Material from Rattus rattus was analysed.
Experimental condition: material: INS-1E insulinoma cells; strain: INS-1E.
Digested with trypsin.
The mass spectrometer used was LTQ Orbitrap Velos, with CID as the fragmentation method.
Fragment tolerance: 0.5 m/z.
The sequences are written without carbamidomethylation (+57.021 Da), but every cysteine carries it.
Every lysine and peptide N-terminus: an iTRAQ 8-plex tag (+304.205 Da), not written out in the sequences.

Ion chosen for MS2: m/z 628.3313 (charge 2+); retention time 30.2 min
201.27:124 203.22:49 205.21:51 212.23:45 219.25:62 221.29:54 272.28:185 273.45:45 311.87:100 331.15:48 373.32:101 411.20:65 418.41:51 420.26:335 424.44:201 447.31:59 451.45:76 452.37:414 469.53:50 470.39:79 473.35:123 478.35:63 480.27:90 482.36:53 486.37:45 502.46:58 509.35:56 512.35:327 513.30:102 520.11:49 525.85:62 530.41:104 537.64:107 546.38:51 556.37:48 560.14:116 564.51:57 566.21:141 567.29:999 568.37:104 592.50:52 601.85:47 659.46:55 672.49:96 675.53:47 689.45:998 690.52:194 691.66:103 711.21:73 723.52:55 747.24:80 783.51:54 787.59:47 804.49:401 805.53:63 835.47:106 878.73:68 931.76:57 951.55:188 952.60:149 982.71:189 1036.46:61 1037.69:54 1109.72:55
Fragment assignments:
- y4, 473.35
- y6 +SE, 689.45
- y7 +D, 804.49
- b1 +F, 452.37
- b2 +D, 567.29
- b4 +SE, 783.51
- y6-NH3, 672.49
- b6-NH3, 951.55
- a1, 424.44
- b2 13C, 568.37
- y6 13C, 690.52
- y7 13C, 805.53
Best candidate: FDSEGQLR, probability 90%
Mass error: -2.4 ppm | Share of listed intensity explained: 47% | Backbone bonds with an ion: 3 of 7 | Observed mass: 1254.648 Da | Order taken from the database: S3-E4, G5-R8